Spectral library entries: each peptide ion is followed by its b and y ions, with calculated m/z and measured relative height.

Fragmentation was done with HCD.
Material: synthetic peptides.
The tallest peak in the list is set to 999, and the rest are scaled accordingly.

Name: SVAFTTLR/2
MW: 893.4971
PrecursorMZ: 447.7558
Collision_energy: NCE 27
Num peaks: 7
175.119 20 y1
187.108 310 b2
258.145 100 b3
389.251 40 y3
490.298 210 y4
637.367 280 y5
708.404 999 y6

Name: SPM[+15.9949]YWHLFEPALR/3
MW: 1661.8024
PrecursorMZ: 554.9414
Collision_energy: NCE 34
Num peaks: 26
175.119 140 y1
185.092 140 b2
228.650 150 y4++
288.203 30 y2
332.127 40 b3
359.240 60 y3
409.668 230 b6++
423.248 10 y7++
456.293 999 y4
466.210 70 b7++
491.777 300 y8++
495.191 30 b4
539.744 10 b8++
584.817 100 y9++
585.336 360 y5
604.266 20 b9++
666.348 130 y10++
681.270 20 b5
732.404 659 y6
739.866 220 y11++
788.392 50 y12++
818.329 60 b6
845.488 270 y7
931.413 10 b7
982.547 90 y8
1168.626 20 y9

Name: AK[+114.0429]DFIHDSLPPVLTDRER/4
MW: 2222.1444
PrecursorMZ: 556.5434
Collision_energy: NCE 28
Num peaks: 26
175.119 50 y1
230.635 90 y3++
314.182 70 b2
361.537 140 y9+++
413.714 100 b6++
429.209 40 b3
460.263 30 y3
471.227 120 b7++
493.275 130 y8++
512.271 440 y13+++
514.743 90 b8++
541.801 869 y9++
549.965 60 y14+++
550.295 60 b14+++
571.285 90 b9++
576.278 50 b4
598.343 90 y10++
598.988 140 y15+++
619.812 30 b10++
637.330 999 y16+++
641.859 390 y11++
689.362 150 b5
699.373 829 y12++
718.043 160 y17+++
767.902 240 y13++
955.492 30 y16++

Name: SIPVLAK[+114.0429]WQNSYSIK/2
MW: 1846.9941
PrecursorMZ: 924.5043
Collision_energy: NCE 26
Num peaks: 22
147.113 10 y1
201.123 20 b2
298.176 20 b3
347.229 30 y3
397.245 30 b4
510.329 20 b5
581.366 10 b6
597.324 20 y5
669.844 10 y10++
711.367 30 y6
726.386 70 y11++
823.504 20 b7
824.446 999 y13++
839.426 50 y7
1009.583 10 b8
1025.505 130 y8
1137.641 10 b9
1267.643 70 y9
1338.680 120 y10
1451.764 50 y11
1501.780 10 b12
1647.885 30 y13

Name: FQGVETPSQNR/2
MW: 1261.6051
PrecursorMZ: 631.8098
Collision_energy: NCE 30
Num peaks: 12
175.119 100 y1
276.134 400 b2
301.156 20 y5++
333.156 240 b3
432.224 50 b4
504.252 20 y4
558.276 20 y10++
601.305 500 y5
702.353 300 y6
831.396 519 y7
930.464 100 y8
987.485 999 y9